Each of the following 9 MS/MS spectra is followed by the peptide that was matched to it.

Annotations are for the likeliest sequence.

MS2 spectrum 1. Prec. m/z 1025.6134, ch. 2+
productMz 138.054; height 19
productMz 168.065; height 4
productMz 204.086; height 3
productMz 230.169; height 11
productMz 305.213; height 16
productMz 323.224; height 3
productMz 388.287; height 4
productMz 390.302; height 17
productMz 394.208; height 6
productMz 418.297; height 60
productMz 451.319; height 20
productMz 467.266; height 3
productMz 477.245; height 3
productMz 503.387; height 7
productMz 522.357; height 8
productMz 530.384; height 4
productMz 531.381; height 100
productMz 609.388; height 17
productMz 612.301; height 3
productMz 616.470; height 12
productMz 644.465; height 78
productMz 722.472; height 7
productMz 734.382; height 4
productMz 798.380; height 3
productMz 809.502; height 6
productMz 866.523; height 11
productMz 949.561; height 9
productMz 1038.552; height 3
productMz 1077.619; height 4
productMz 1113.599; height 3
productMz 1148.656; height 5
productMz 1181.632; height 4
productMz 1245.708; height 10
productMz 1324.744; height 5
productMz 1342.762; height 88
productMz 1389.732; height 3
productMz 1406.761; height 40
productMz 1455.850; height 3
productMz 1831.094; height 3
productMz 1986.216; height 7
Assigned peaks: [(451.319, "y1"), (522.357, "y2"), (609.388, "y3"), (722.472, "y4"), (809.502, "y5"), (866.523, "y6"), (1406.761, "y11"), (418.297, "b1"), (531.381, "b2"), (644.465, "b3"), (949.561, "y7-64"), (1077.619, "y8-64"), (1148.656, "y9-64"), (1245.708, "y10-64"), (1342.762, "y11-64"), (1389.732, "y11-17"), (1455.850, "y12-64"), (390.302, "a1"), (503.387, "a2"), (616.470, "a3"), (394.208, "internal-PPAQ"), (305.213, "tag ion")]
Top hit: (+304.21)-LLLPPAQM(+15.99)GSLSAK(+304.21)
Estimated probability: 0.99
Runners-up: none close

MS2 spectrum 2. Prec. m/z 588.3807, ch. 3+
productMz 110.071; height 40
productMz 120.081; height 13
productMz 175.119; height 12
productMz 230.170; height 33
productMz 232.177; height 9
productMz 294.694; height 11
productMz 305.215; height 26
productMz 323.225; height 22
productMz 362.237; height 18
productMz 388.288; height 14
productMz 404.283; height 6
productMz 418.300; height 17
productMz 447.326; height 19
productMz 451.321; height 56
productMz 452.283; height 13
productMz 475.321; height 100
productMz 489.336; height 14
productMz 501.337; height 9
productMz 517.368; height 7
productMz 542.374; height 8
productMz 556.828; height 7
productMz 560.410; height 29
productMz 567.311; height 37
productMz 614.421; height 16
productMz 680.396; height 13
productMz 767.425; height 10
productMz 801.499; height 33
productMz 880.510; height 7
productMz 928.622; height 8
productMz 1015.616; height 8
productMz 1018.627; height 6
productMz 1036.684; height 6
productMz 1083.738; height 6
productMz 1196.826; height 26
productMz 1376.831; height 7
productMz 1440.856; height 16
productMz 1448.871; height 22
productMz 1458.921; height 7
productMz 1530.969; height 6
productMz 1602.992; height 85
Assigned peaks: [(451.321, "y1"), (1083.738, "y4"), (542.374, "y4^2"), (1196.826, "y5"), (452.283, "b1"), (567.311, "b2"), (680.396, "b3"), (767.425, "b4"), (880.510, "b5"), (120.081, "imm F"), (305.215, "tag ion")]
Top hit: (+304.21)-FDISLK(+304.21)K(+304.21)
Estimated probability: 0.99
Runners-up: none close

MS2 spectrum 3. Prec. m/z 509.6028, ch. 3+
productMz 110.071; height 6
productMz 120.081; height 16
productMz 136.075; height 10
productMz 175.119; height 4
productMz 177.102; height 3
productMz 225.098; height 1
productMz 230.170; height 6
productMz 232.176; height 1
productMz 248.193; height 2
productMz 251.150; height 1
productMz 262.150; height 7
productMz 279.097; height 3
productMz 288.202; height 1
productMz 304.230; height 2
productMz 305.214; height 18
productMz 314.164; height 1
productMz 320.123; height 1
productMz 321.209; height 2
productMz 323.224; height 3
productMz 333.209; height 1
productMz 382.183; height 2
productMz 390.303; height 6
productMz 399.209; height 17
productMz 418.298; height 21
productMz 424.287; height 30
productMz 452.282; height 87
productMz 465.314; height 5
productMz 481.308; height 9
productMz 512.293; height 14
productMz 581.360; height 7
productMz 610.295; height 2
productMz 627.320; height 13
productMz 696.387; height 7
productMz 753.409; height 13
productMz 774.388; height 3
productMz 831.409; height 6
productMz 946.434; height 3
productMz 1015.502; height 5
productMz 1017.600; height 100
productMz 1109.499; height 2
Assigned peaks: [(175.119, "y1"), (262.150, "y2"), (399.209, "y3"), (512.293, "y4"), (627.320, "y5"), (314.164, "y5^2"), (774.388, "y6"), (831.409, "y7"), (946.434, "y8"), (1109.499, "y9"), (418.298, "b1"), (581.360, "b2"), (696.387, "b3"), (753.409, "b4"), (1015.502, "b6"), (382.183, "y3-17"), (610.295, "y5-17"), (390.303, "a1"), (320.123, "internal-DGF"), (110.071, "imm H"), (120.081, "imm F"), (136.075, "imm Y"), (305.214, "tag ion")]
Top hit: (+304.21)-IYDGFDIHSR
Estimated probability: 0.99
Runners-up: none close

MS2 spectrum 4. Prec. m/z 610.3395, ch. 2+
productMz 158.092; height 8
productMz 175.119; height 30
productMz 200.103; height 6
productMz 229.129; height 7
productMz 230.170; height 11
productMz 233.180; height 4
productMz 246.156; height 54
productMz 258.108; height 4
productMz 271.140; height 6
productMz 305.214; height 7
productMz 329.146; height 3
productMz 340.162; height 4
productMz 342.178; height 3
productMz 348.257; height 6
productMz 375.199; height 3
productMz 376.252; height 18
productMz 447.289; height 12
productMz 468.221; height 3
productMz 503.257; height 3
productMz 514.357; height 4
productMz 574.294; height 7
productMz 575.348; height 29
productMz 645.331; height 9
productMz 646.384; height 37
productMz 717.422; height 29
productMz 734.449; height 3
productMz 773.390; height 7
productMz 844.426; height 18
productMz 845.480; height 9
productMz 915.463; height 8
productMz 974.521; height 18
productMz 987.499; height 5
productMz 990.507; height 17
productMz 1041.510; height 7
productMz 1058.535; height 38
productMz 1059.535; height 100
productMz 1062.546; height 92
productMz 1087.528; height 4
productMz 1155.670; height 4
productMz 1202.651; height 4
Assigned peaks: [(175.119, "y1"), (246.156, "y2"), (375.199, "y3"), (503.257, "y4"), (574.294, "y5"), (645.331, "y6"), (773.390, "y7"), (844.426, "y8"), (376.252, "b1"), (447.289, "b2"), (575.348, "b3"), (646.384, "b4"), (717.422, "b5"), (845.480, "b6"), (974.521, "b7"), (158.092, "y1-17"), (229.129, "y2-17"), (348.257, "a1"), (200.103, "internal-AQ"), (258.108, "internal-QE"), (271.140, "internal-AQA"), (329.146, "internal-AQE"), (342.178, "internal-AQAA"), (305.214, "tag ion")]
Top hit: (+304.21)-AAQAAQEAR
Estimated probability: 0.99
Runners-up: none close

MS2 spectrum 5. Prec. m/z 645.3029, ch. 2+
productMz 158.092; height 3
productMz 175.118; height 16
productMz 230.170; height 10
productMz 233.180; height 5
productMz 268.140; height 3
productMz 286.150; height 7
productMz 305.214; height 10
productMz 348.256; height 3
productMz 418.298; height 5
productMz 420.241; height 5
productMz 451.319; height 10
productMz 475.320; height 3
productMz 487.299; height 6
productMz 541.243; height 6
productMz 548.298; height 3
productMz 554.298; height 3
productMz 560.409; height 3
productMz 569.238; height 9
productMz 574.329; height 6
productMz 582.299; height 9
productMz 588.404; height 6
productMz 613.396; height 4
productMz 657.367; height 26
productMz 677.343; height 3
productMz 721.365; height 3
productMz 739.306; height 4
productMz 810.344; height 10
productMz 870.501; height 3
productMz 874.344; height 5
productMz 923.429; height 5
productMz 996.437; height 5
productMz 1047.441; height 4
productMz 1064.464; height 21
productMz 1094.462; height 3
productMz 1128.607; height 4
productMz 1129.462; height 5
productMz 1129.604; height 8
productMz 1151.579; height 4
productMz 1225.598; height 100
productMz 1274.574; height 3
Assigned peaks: [(175.118, "y1"), (487.299, "y4"), (574.329, "y5"), (721.365, "y6"), (569.238, "b2"), (874.344, "b5"), (158.092, "y1-17"), (286.150, "y2-17"), (657.367, "y6-64"), (739.306, "b4-64"), (810.344, "b5-64"), (923.429, "b6-64"), (541.243, "a2"), (305.214, "tag ion")]
Top hit: [+304.2071]-C[+45.9877]DM[+15.9949]SALQR
Estimated probability: 0.90
Runners-up: none close

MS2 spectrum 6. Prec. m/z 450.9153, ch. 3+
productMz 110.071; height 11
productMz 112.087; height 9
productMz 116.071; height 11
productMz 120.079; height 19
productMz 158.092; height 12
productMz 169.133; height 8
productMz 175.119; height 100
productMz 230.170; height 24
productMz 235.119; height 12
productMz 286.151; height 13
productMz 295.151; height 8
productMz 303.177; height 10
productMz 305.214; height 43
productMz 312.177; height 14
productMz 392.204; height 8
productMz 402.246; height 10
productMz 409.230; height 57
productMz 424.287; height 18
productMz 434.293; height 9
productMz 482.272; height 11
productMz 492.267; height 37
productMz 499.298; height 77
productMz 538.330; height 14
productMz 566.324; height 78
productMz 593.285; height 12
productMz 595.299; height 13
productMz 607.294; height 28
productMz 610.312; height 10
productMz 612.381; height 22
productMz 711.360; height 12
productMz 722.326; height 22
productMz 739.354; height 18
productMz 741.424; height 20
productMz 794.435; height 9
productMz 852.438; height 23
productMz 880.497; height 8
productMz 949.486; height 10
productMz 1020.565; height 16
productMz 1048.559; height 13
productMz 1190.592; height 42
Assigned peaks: [(175.119, "y1"), (303.177, "y2"), (402.246, "y3"), (499.298, "y4"), (612.381, "y5"), (741.424, "y6"), (610.312, "b2"), (739.354, "b3"), (852.438, "b4"), (949.486, "b5"), (1048.559, "b6"), (158.092, "y1-17"), (286.151, "y2-17"), (482.272, "y4-17"), (880.497, "y7-17"), (593.285, "b2-17"), (722.326, "b3-17"), (711.360, "a3"), (1020.565, "a6"), (112.087, "imm R-17"), (305.214, "tag ion")]
Top hit: [+304.2071]-C[+45.9877]RELPVQR
Estimated probability: 0.90
Runners-up: none close

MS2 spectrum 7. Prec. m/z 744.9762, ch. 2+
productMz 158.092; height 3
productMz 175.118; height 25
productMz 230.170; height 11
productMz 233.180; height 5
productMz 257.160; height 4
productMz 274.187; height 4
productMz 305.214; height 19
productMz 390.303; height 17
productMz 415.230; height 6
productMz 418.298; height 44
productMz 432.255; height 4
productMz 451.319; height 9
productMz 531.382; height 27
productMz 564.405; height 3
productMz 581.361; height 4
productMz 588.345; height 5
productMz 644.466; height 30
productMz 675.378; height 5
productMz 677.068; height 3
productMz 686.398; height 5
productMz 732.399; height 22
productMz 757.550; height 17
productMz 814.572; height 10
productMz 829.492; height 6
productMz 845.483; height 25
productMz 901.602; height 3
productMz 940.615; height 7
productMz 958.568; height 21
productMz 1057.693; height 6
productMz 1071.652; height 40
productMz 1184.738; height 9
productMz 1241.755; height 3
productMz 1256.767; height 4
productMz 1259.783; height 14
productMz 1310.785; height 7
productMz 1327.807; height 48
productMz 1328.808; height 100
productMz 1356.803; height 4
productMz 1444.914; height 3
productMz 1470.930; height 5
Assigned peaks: [(175.118, "y1"), (274.187, "y2"), (432.255, "y4"), (588.345, "y6"), (675.378, "y7"), (732.399, "y8"), (845.483, "y9"), (958.568, "y10"), (1071.652, "y11"), (418.298, "b1"), (531.382, "b2"), (644.466, "b3"), (757.550, "b4"), (814.572, "b5"), (901.602, "b6"), (1057.693, "b8"), (158.092, "y1-17"), (257.160, "y2-17"), (415.230, "y4-17"), (940.615, "b7-18"), (390.303, "a1"), (305.214, "tag ion")]
Top hit: (+304.21)-LLLLGSGVGTVR
Estimated probability: 0.99
Runners-up: none close

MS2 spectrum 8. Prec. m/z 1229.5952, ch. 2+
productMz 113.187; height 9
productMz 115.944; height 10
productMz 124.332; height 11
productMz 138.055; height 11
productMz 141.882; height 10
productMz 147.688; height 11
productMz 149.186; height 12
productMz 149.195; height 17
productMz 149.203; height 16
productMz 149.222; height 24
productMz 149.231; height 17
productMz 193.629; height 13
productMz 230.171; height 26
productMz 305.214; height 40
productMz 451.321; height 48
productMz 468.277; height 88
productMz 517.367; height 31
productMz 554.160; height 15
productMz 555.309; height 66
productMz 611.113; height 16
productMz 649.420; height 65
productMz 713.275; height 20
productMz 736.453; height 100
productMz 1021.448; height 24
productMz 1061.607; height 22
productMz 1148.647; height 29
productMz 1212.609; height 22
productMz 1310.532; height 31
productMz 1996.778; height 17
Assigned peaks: [(451.321, "y1"), (649.420, "y3"), (736.453, "y4"), (1061.607, "y7"), (1148.647, "y8"), (468.277, "b1"), (555.309, "b2"), (1021.448, "b6"), (1310.532, "b9"), (305.214, "tag ion")]
Top hit: [+304.2071]-YSPGYC[+45.9877]SSDSPLDSPTK[+304.2071]
Estimated probability: 0.90
Runners-up: none close

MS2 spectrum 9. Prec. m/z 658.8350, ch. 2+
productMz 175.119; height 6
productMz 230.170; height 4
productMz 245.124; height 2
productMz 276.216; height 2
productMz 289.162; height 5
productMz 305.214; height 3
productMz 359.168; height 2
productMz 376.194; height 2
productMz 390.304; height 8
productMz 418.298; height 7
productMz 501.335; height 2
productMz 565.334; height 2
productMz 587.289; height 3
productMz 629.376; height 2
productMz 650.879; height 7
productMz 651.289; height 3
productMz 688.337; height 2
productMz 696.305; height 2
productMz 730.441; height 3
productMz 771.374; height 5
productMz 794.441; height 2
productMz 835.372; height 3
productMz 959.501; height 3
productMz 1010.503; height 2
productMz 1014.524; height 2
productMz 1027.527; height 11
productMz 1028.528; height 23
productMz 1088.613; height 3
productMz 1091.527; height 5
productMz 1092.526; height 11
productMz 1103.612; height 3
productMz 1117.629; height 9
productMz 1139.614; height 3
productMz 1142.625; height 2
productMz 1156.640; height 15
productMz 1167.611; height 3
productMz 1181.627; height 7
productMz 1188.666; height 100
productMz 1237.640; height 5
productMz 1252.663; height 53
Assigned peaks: [(175.119, "y1"), (376.194, "y3"), (651.289, "y5"), (418.298, "b1"), (565.334, "b2"), (794.441, "b4"), (245.124, "y2-17"), (359.168, "y3-17"), (587.289, "y5-64"), (688.337, "y6-64"), (835.372, "y7-64"), (501.335, "b2-64"), (730.441, "b4-64"), (390.304, "a1"), (305.214, "tag ion")]
Top hit: (+304.21)-LM(+15.99)TQM(+15.99)NSR
Estimated probability: 0.90
Runners-up: none close

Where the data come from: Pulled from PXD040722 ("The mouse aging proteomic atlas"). Sampled organism(s): Mus musculus. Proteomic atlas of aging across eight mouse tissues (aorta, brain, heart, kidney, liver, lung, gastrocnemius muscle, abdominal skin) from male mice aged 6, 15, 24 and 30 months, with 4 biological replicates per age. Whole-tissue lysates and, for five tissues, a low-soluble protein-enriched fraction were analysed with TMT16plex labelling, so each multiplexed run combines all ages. Digestion: trypsin. Instrument used: Orbitrap Fusion Lumos.